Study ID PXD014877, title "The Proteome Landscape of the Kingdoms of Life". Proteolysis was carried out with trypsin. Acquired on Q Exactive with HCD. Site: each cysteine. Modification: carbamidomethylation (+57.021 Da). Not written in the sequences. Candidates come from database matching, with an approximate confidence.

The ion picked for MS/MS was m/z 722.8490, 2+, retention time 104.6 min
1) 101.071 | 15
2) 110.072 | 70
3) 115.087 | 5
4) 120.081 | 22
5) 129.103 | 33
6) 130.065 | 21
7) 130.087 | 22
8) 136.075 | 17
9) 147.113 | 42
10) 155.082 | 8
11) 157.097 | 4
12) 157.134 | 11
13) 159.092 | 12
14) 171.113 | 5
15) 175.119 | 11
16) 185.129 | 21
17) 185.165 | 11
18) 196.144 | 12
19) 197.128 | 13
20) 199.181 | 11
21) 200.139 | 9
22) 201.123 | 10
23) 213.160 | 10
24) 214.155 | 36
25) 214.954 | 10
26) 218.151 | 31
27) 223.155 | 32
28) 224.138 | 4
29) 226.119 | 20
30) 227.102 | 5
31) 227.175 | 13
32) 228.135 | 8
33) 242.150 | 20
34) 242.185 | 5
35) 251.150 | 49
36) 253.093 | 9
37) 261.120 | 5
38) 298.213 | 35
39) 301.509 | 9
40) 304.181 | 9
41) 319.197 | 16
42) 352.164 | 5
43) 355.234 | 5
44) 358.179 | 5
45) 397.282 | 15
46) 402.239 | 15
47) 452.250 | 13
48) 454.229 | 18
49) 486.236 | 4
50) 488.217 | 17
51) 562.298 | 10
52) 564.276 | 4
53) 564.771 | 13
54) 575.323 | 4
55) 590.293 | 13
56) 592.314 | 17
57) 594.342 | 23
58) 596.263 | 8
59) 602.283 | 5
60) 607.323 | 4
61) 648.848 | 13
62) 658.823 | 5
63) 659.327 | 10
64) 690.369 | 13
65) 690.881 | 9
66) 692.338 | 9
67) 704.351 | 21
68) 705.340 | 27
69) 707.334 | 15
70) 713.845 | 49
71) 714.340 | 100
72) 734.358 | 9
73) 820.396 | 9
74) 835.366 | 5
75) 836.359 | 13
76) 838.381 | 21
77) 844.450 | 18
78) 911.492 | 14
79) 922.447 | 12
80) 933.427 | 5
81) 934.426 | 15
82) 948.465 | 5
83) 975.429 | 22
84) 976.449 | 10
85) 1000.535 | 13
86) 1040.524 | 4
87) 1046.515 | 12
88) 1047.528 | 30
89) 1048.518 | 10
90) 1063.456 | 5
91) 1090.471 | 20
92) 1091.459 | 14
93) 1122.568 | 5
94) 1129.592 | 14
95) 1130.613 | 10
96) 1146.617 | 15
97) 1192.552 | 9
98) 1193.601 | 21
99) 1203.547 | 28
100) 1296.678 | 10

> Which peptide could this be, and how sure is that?
QLLDHMDSWTAK - very high, 99%

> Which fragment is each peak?
101.071	a1
110.072	imm H
129.103	y1-H2O
130.087	y1-NH3
147.113	y1
159.092	imm W
199.181	internal-LL-CO
200.139	y2-H2O
201.123	y2-NH3
214.155	a2
218.151	y2
224.138	b2-H2O
227.175	internal-LL
242.150	b2
253.093	internal-DH
319.197	y3
355.234	b3
452.250	b4-H2O
488.217	y8++
590.293	b5-NH3
592.314	y5
602.283	y10++
607.323	b5
658.823	y11++
707.334	y6
713.845	precursor-H2O++
714.340	precursor-NH3++
835.366	b7-H2O
836.359	b7-NH3
838.381	y7
975.429	y8
1090.471	y9
1203.547	y10

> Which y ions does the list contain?
y1, y2, y3, y5, y6, y7, y8, y9, y10 and y11.

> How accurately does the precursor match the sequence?
Calc. m/z 722.8481, error +1.2 ppm.